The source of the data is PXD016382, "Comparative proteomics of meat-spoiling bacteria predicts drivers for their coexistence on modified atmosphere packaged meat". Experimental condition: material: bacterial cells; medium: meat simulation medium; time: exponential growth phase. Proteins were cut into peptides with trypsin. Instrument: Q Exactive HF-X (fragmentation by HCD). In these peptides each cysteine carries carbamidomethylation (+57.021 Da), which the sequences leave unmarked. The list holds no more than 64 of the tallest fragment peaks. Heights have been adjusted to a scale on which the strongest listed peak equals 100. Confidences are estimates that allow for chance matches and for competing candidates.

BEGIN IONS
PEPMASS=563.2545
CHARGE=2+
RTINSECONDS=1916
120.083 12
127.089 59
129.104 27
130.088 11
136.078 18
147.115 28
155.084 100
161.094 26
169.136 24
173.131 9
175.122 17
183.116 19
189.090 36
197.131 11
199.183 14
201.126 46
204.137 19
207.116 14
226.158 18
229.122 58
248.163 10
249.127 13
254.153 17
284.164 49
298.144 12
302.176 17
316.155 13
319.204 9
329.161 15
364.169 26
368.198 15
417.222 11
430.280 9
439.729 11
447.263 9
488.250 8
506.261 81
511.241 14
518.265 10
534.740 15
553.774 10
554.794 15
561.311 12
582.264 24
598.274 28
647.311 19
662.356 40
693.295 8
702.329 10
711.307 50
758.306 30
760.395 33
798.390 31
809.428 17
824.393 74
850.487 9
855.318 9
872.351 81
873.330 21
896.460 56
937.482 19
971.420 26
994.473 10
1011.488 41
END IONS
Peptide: GPVNCSFCGK
P(correct): 0.99
Competing matches: n/a
Modified residues: only the fixed ones; Calculated mass: 1124.4743 Da; Precursor error: +17.9 ppm; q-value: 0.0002
Explained peaks:
147.115	y1 +K
204.137	y2 +G
364.169	y3 +C
511.241	y4 +F
598.274	y5 +S
758.306	y6 +C
872.351	y7 +N
971.420	y8 +V
534.740	y9(2+) +P
155.084	b2 +GP
254.153	b3 +V
368.198	b4 +N
129.104	y1-H2O
130.088	y1-NH3
855.318	y7-NH3
127.089	a2
226.158	a3
120.083	F immonium
Probably mixed in: IDSFTNQATK (2+, m/z 562.79): b2 229.122, y2 248.163, b3 316.155, y3 319.204, y4 447.263, y5 561.311, y6 662.356, y7 809.428, y8 896.460, y9 1011.488